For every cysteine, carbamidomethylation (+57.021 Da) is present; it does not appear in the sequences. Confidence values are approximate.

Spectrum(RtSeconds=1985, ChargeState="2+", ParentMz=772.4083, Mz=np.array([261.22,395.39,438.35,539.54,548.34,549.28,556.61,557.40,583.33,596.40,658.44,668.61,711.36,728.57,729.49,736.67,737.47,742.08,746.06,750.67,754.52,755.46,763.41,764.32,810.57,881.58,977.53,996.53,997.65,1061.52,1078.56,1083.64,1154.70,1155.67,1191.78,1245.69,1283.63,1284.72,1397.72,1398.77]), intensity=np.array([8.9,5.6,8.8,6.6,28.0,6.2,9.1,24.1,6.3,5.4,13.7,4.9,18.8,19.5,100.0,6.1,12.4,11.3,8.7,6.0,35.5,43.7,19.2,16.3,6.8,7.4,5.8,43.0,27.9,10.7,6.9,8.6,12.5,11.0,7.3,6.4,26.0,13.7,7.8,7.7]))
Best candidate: APIALTSRADSAENK (very strong)
Mods: none
Elemental formula: C64H110N20O24
Calculated mass: 1542.8002 Da
Matched intensity: 46%
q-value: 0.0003
Protein match: Probable phosphate butyryltransferase (yqiS, P54530)
Position in protein: 269-283
Taxon: Bacillus subtilis
Fragment matches: 261.22 (y(2)); 438.35 (a(5)); 539.54 (a(6)); 548.34 (y(5)); 549.28 (y(5) isotope); 596.40 (y(11) 2+); 763.41 (precursor-H2O 2+); 810.57 (b(8)); 881.58 (b(9)); 977.53 (y(9)); 996.53 (b(10)); 997.65 (b(10) isotope); 1061.52 (y(10)-NH3); 1078.56 (y(10)); 1083.64 (b(11)); 1154.70 (b(12)); 1155.67 (b(12) isotope); 1191.78 (y(11)); 1245.69 (y(12)-NH3); 1283.63 (b(13)); 1284.72 (b(13) isotope); 1397.72 (b(14)); 1398.77 (b(14) isotope)

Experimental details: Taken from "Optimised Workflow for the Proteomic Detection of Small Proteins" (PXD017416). The sample is from Bacillus subtilis subsp. subtilis str. 168. Digestion protease: trypsin. How were the ions fragmented? By CID. Fragment tolerance: 0.5 m/z.